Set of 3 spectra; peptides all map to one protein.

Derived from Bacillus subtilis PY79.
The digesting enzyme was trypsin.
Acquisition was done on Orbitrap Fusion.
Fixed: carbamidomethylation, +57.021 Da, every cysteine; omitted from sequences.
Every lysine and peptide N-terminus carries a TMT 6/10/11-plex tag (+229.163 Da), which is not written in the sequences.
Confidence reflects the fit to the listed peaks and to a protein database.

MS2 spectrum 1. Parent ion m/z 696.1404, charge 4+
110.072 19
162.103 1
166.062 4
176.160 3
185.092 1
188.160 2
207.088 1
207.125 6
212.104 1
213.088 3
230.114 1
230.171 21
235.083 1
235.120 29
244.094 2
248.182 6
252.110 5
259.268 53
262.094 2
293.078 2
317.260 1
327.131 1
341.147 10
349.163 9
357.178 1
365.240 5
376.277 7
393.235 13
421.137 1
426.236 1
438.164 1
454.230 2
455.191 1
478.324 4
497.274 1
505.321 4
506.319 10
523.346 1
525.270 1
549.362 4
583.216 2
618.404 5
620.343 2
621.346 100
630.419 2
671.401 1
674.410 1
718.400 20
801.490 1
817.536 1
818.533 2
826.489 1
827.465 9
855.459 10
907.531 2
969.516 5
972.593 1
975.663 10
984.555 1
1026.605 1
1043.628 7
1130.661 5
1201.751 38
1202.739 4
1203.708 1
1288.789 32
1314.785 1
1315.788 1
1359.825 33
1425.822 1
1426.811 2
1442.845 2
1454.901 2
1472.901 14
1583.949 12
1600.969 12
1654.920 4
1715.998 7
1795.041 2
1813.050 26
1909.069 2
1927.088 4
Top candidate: YIDPHNPDQLASPEKLEK, probability 0.99
Peak assignments:
imm. H: 110.072
SP internal: 185.092
PH-CO internal: 207.125
NP internal: 212.104
DP internal: 213.088
whole tag: 230.171
PH internal: 235.120
DQ internal: 244.094
HN internal: 252.110
NPD internal: 327.131
PDQ internal: 341.147
PHN internal: 349.163
DQL internal: 357.178
a1: 365.240
y1: 376.277
b1: 393.235
PDQL internal: 454.230
NPDQ internal: 455.191
a2: 478.324
y2: 505.321
b2: 506.319
b7-NH3++: 525.270
y3: 618.404
b3: 621.346
b4: 718.400
PEKLE internal: 826.489
a5: 827.465
b5: 855.459
y4: 975.663
y6: 1201.751
y7: 1288.789
y8: 1359.825
y9-H2O: 1454.901
y9: 1472.901
y10-NH3: 1583.949
y10: 1600.969
y11: 1715.998
y12-H2O: 1795.041
y12: 1813.050
y13-H2O: 1909.069
y13: 1927.088

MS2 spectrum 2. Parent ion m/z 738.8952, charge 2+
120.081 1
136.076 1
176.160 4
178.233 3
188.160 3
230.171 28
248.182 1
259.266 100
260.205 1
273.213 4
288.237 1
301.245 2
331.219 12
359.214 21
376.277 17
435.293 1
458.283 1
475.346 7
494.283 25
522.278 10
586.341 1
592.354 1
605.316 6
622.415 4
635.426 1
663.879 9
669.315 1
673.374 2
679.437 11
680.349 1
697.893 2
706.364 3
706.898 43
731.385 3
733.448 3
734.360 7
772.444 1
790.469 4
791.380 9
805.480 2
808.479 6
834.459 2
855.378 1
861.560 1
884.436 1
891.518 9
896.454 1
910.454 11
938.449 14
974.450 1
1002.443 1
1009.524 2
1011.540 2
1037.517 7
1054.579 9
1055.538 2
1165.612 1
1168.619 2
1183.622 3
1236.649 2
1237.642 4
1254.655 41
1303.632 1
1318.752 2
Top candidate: EYM[Oxidation]EGFVK, probability 0.99
Peak assignments:
imm. F: 120.081
imm. Y: 136.076
whole tag: 230.171
a1: 331.219
b1: 359.214
y1: 376.277
y2: 475.346
a2: 494.283
b2: 522.278
b3-CH4SO: 605.316
y3: 622.415
b3: 669.315
y4: 679.437
prec-CH4SO++: 706.898
b4-CH4SO: 734.360
y5-H2O: 790.469
b5-CH4SO: 791.380
y5: 808.479
b5: 855.378
y6-CH4SO: 891.518
b6-CH4SO: 938.449
a6: 974.450
b6: 1002.443
b7-CH4SO: 1037.517
y7-CH4SO: 1054.579
Likely co-fragmented peptide: EVQSVISEK (2+), giving b2 458.283, b3 586.341, y3 592.354, b4 673.374, b5 772.444

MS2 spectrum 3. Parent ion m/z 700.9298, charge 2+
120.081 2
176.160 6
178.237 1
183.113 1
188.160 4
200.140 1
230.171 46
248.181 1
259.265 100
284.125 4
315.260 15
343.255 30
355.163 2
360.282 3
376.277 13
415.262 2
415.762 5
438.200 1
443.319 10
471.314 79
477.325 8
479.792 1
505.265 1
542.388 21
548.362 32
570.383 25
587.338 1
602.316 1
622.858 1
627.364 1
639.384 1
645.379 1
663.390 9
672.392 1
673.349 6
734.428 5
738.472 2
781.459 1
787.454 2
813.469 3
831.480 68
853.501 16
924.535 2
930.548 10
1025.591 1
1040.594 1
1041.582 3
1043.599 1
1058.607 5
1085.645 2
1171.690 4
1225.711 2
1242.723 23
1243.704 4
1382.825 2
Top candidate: LQVPADATK, probability 0.99
Peak assignments:
whole tag: 230.171
PAD internal: 284.125
a1: 315.260
b1: 343.255
PADA internal: 355.163
y1: 376.277
a2: 443.319
b2: 471.314
y2: 477.325
a3: 542.388
y3: 548.362
b3: 570.383
y4-H2O: 645.379
y4: 663.390
y5: 734.428
b5: 738.472
y6-H2O: 813.469
y6: 831.480
b6: 853.501
b7: 924.535
y7: 930.548
b8: 1025.591
y8-H2O: 1040.594
y8-NH3: 1041.582
y8: 1058.607

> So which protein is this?
Leucine--tRNA ligase (leuS, P36430).

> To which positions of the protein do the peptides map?
YIDPHNPDQLASPEKLEK (503-520), EYMEGFVK (696-703), LQVPADATK (758-766).

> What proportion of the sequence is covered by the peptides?
Coverage 4% (35/804 residues).